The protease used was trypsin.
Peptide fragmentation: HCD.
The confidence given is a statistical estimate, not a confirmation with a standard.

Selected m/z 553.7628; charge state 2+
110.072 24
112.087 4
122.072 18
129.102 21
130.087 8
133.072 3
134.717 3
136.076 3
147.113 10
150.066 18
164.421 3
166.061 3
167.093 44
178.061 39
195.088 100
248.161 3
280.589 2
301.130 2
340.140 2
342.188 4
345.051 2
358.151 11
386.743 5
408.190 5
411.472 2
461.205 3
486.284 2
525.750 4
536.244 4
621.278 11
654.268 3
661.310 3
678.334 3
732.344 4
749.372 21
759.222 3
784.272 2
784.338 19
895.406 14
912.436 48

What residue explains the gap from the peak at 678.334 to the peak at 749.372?
Gap of 71.038 observed, consistent with residue mass 71.037 for alanine (A).

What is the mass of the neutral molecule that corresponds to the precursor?
M = (m/z − 1.00728) × 2 = 1105.511 Da.

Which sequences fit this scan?
- GHYANRC(cam)TK (99%)

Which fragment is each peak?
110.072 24 immonium H
112.087 4 immonium R-NH3
122.072 18 ?
129.102 21 y1-H2O
130.087 8 y1-NH3
133.072 3 ?
134.717 3 ?
136.076 3 immonium Y
147.113 10 y1
150.066 18 ?
164.421 3 ?
166.061 3 ?
167.093 44 a2
178.061 39 ?
195.088 100 b2
248.161 3 y2
280.589 2 ?
301.130 2 int. HY
340.140 2 b3-H2O
342.188 4 int. ANR
345.051 2 ?
358.151 11 b3
386.743 5 ?
408.190 5 y3
411.472 2 ?
461.205 3 ?
486.284 2 ?
525.750 4 ?
536.244 4 ?
621.278 11 ?
654.268 3 ?
661.310 3 y5-NH3
678.334 3 y5
732.344 4 y6-NH3
749.372 21 y6
759.222 3 ?
784.272 2 ?
784.338 19 ?
895.406 14 y7-NH3
912.436 48 y7

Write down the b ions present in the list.
b2 and b3.